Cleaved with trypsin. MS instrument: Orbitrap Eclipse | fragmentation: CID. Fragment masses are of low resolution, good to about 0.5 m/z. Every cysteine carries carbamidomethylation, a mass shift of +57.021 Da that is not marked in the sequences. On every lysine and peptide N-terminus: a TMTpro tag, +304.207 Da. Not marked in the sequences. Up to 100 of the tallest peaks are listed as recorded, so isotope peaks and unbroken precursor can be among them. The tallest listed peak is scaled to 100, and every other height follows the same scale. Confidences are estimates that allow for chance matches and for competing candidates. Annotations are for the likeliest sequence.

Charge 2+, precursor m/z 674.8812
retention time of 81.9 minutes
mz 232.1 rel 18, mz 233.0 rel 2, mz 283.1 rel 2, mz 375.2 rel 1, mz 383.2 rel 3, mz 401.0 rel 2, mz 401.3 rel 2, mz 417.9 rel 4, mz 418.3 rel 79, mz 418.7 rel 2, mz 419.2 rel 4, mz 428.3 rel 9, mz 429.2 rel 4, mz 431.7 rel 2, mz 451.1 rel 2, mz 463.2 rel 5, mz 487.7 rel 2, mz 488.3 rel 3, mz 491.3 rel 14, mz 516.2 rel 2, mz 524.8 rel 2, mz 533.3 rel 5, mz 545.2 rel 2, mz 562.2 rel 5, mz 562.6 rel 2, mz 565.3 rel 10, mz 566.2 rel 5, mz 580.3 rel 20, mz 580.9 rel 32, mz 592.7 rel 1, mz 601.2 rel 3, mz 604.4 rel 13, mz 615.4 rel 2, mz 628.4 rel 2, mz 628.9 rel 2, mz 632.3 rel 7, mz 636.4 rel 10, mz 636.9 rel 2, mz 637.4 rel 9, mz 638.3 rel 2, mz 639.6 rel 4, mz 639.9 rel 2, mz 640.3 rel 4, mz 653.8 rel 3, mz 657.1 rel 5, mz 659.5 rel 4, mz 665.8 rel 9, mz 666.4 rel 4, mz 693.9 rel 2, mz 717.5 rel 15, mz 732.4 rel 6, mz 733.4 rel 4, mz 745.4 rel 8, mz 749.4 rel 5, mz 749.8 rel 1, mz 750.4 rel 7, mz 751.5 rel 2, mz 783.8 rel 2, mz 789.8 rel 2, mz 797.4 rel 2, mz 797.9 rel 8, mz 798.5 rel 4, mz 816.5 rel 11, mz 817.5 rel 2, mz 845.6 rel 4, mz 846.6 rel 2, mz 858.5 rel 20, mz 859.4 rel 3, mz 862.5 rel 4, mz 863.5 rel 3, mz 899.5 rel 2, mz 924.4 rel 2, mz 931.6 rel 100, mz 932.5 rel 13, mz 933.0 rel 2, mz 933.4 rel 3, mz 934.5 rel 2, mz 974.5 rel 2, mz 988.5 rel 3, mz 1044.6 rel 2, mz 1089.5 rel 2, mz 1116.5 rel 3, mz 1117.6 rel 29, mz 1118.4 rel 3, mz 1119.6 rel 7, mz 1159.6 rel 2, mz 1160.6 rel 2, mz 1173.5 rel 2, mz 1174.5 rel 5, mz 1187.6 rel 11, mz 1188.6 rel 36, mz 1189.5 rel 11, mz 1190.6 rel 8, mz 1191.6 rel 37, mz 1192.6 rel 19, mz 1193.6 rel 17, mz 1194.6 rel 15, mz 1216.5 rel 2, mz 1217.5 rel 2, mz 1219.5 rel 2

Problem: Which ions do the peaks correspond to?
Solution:
232.1  y2 +GR
418.3  y4 +GE
533.3  y5 +D
632.3  y6 +V
745.4  y7 +L
858.5  y8 +L
491.3  b1 +W
604.4  b2 +L
717.5  b3 +L
816.5  b4 +V
931.6  b5 +D
988.5  b6 +G
1117.6  b7 +E
1174.5  b8 +G
516.2  y5-NH3
798.5  b4-H2O
463.2  a1
665.8  p-H2O^2
817.5  b4+i
859.4  y8+i
932.5  b5+i
1118.4  b7+i

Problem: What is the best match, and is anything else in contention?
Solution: WLLVDGEGR
Assignment confidence: high, 99%

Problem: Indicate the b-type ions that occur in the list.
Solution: b1, b2, b3, b4, b5, b6, b7 and b8.